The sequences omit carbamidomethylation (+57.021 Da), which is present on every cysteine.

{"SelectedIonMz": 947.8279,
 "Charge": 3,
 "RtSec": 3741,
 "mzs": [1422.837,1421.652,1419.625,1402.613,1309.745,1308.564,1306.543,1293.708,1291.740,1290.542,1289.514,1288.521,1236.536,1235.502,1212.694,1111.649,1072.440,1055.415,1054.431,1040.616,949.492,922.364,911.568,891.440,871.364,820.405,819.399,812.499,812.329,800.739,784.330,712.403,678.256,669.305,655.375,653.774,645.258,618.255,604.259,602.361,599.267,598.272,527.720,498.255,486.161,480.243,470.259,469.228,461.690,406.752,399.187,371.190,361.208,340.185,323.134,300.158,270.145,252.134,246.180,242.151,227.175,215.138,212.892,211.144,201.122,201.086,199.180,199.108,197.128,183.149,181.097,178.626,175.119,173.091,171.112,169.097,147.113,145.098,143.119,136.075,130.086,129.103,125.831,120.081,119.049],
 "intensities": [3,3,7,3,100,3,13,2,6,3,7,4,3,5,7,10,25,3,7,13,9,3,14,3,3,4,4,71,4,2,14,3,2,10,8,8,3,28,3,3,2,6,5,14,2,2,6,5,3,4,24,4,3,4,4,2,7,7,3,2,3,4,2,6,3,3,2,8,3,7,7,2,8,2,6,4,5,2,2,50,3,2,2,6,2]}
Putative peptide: PLEEEADSSNYALIPTAEVPLTNLVR
Probability: 0.99
Modifications: none; Chemical formula: C125H201N31O44; Calculated monoisotopic mass: 2840.4444 Da; Mass error: +6.2 ppm; Backbone bonds with an ion: 19 of 25; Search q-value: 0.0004; Precursor neutral mass: 2840.462 Da; Order not shown by the fragments: P1-L2, S9-N10, P20-L21, T22-V25
Fragment annotation: Imm-Y (136.075); int TA-CO (145.098); int PT-CO (171.112); int TA (173.091); y1 (175.119); int PT-H2O (181.097); a2 (183.149); int VP (197.128); int PT (199.108); int LI-CO (199.180); int EA (201.086); b2 (211.144); int LT (215.138); int LI (227.175); int PTA-H2O (252.134); int PTA (270.145); int AEV (300.158); b3 (340.185); int PTAE (399.187); y7++ (406.752); b4 (469.228); int PTAEV (498.255); b5 (598.272); y5 (602.361); y12++ (655.375); b6 (669.305); b7 (784.330); y7 (812.499); b8 (871.364); y8 (911.568); y9 (1040.616); b10-H2O (1054.431); b10-NH3 (1055.415); b10 (1072.440); y10 (1111.649); y11 (1212.694); b11 (1235.502); b12-H2O (1288.521); b12-NH3 (1289.514); y12-H2O (1291.740); b12 (1306.543); y12 (1309.745); b13-NH3 (1402.613); b13 (1419.625); y13 (1422.837)

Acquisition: Peptides were generated by digestion with trypsin. Instrument: Q Exactive, HCD.